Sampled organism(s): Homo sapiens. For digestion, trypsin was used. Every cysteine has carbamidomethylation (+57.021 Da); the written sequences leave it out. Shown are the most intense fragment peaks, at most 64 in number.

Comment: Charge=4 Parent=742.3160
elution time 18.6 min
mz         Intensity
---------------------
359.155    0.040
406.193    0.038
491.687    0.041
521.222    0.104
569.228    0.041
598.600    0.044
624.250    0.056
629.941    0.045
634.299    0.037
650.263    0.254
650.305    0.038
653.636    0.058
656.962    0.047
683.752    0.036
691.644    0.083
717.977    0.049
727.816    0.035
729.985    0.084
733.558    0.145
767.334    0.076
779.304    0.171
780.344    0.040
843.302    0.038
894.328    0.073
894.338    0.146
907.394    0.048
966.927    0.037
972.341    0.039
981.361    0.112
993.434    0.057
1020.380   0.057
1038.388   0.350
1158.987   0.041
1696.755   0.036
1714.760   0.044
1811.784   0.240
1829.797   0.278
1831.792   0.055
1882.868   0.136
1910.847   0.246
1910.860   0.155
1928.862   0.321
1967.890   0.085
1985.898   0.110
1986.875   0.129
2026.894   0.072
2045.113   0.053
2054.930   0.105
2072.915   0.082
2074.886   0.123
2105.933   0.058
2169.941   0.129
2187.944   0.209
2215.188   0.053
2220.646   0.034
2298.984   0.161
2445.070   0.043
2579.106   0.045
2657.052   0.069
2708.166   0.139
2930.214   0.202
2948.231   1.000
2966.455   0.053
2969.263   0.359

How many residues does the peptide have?
26 residues long.

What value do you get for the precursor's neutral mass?
2965.235 Da. Working: subtract the proton mass 1.00728 from the m/z, then multiply by 4.

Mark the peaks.
y4 at 406.193; y5 at 521.222; y6 at 650.263; y7 at 779.304; y8 at 894.328; y9 at 981.361; y10 at 1038.388; y11++ at 569.228; y19 at 2105.933; y23 at 2579.106; y24 at 2708.166; b10++ at 624.250; b14 at 1714.760; b15 at 1829.797; b16 at 1928.862; b17 at 1985.898; b17++ at 993.434; b18 at 2072.915; b18+++ at 691.644; b19 at 2187.944; b19+++ at 729.985; b20++ at 1158.987; y10-H2O at 1020.380; b7-H2O at 843.302; b8-H2O at 972.341; b12-H2O++ at 727.816; b14-H2O at 1696.755; b15-H2O at 1811.784; b16-H2O at 1910.847; b17-H2O at 1967.890; b18-H2O at 2054.930; b19-H2O at 2169.941; b20-H2O at 2298.984; internal DKD at 359.155

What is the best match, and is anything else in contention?
1) EEEDKDDEEKPKIEDVGSDEEDDSGK (confidence 99%)

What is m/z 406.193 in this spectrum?
m/z: 406.193 | Ion: y4 | Description: the last 4 residues (DSGK), charge 1+

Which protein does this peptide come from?
Heat shock protein HSP 90-beta (HSP90AB1, P08238), residues 238 to 263.